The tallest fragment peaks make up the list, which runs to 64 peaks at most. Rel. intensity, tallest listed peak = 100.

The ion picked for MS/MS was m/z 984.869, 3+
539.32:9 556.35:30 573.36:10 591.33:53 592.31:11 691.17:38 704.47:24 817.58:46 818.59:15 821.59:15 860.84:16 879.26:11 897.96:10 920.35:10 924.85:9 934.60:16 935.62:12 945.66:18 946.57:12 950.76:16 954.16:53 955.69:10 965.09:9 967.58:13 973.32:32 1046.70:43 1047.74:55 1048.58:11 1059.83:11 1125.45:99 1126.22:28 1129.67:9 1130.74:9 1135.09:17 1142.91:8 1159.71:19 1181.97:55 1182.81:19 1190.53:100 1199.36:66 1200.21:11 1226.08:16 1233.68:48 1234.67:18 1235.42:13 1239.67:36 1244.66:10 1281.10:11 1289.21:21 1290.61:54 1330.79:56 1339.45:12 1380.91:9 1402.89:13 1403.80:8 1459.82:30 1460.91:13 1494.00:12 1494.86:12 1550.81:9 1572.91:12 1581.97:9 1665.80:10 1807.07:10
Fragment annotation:
539.32  b6-NH3+
556.35  b6+
573.36  y5-H2O+
591.33  y5+
592.31  y5+ iso1
691.17  b14++
704.47  y6+
817.58  y7+
818.59  y7+ iso1
821.59  b9+
860.84  y15++
897.96  b18++
934.60  b10+
935.62  b10+ iso1
945.66  y8+
946.57  y8+ iso1
1046.70  y9+
1047.74  b11+
1048.58  b11+ iso1
1059.83  b21-H2O++
1125.45  b22++
1159.71  y10+
1181.97  b23++
1199.36  y22++
1233.68  b13+
1339.45  b26++
1380.91  b14+
1402.89  y12+
1459.82  y13+
1460.91  y13+ iso1
1494.00  b15+
1494.86  b15+ iso1
1550.81  b16+
1572.91  y14+
Hits: {"LGANEAPPAIISVFLGDQLTQILDTVEK": "almost certain"}
Monoisotopic mass: 2951.5856 Da
Intensity explained: 58%
Precursor neutral mass: 2951.585 Da
Stretches of unproven order: L1-A6, P7-A9, S12-V13, D17-Q18, D24-V26, E27-K28

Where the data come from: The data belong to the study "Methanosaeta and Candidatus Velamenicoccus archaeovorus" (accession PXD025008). Conditions of this sample: run type: fraction series; organism: Methanosaeta and Candidatus Velamenicoccus archaeovorus (enrichment culture); material: cells; medium: methanogenic medium with limonene as carbon source; extract: 10 000 S pellet (10kS cells); fraction: gel slice 01. Proteolytic enzyme: trypsin. Acquisition details: instrument LTQ Orbitrap Velos, fragmentation CID. Fragment masses are of low resolution, good to about 0.5 m/z.